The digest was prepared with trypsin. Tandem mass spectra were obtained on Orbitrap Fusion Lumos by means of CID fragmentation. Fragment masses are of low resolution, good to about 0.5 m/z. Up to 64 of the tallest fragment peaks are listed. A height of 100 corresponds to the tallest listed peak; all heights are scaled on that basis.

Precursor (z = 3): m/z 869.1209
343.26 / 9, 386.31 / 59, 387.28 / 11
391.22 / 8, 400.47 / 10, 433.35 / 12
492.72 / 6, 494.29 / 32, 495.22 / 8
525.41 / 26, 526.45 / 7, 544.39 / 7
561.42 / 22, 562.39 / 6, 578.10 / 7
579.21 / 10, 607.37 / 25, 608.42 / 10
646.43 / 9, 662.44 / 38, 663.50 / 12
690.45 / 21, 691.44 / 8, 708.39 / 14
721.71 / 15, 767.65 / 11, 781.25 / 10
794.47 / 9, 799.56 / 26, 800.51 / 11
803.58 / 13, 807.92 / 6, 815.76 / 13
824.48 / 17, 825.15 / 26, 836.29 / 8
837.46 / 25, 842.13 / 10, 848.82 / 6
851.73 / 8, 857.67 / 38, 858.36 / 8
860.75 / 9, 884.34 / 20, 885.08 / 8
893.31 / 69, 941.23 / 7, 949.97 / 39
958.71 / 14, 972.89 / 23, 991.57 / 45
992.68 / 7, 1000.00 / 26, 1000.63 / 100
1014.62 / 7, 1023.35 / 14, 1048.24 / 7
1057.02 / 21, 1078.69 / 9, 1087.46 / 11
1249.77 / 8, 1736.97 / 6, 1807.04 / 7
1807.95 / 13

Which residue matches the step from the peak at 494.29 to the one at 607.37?
A residue mass of 113.08, that of leucine or isoleucine (L/I), matches the observed gap of 113.08.

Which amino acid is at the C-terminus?
Lysine, symbol K.

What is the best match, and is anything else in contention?
[TMT6plex]-LC[Trioxidation]LTLHNNEGSYLAHTQGK[TMT6plex]
How sure: strong

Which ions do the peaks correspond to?
433.35: y2, 561.42: y3, 662.44: y4, 799.56: y5, 400.47: y5 2+, 767.65: y12 2+, 824.48: y13 2+, 893.31: y14 2+, 949.97: y15 2+, 1000.00: y16 2+, 1057.02: y17 2+, 343.26: b1, 494.29: b2, 607.37: b3, 708.39: b4, 1807.04: b14, 972.89: b15 2+, 1023.35: b16 2+, 1087.46: b17 2+, 544.39: y3-NH3, 690.45: b4-H2O, 803.58: b5-H2O or b12-NH3 2+, 495.22: b2 isotope, 562.39: y3 isotope, 608.42: b3 isotope, 663.50: y4 isotope, 691.44: b4-H2O isotope, 800.51: y5 isotope

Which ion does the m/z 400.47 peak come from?
m/z 400.47 is assigned as y5 2+, that is, the last 5 residues (HTQGK), charge 2+.

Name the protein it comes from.
Splicing factor 3A subunit 2 (SF3A2, Q15428), residues 58 to 76.

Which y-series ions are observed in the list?
y2, y3, y4, y5, y12, y13, y14, y15, y16 and y17.

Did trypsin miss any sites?
None present.